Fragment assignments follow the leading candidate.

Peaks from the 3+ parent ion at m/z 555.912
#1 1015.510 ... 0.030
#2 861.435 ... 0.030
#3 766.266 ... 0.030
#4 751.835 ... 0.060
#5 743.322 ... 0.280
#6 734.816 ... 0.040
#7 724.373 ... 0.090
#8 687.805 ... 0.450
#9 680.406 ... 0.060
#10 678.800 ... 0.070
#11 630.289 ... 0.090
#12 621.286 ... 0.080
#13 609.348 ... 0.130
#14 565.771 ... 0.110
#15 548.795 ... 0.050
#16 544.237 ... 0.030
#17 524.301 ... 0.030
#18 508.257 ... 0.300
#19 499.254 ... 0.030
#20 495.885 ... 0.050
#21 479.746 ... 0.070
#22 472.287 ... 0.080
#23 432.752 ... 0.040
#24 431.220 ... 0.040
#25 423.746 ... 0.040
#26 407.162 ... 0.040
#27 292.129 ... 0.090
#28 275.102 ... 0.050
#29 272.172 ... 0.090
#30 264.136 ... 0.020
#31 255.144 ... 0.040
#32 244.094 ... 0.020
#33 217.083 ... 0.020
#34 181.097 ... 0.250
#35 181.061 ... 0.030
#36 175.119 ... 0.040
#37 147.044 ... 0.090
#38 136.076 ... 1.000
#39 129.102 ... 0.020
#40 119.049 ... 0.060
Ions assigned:
m/z 175.119: y(1)
m/z 272.172: y(2)
m/z 472.287: y(4)
m/z 609.348: y(5)
m/z 724.373: y(6)
m/z 861.435: y(7)
m/z 431.220: y(7)^2
m/z 479.746: y(8)^2
m/z 1015.510: y(9)
m/z 508.257: y(9)^2
m/z 565.771: y(10)^2
m/z 630.289: y(11)^2
m/z 687.805: y(12)^2
m/z 751.835: y(13)^2
m/z 292.129: b(2)
m/z 255.144: y(2)-NH3
m/z 499.254: y(9)-H2O^2
m/z 621.286: y(11)-H2O^2
m/z 678.800: y(12)-H2O^2
m/z 743.322: y(13)-NH3^2
m/z 275.102: b(2)-NH3
m/z 264.136: a(2)
m/z 244.094: internal-QD
m/z 136.076: Imm-Y
Call: YQDEDGPHDHSLPR - 0.99
Modifications: none; Formula: C70H100N22O26; Matched intensity: 79%; Cleavages seen: 12 of 13; Organism: Mus musculus; Measured neutral mass: 1664.714 Da

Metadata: Organism: Mus musculus. Recorded for this sample: material: brain. Proteins were cut into peptides with trypsin. Source instrument: Q Exactive.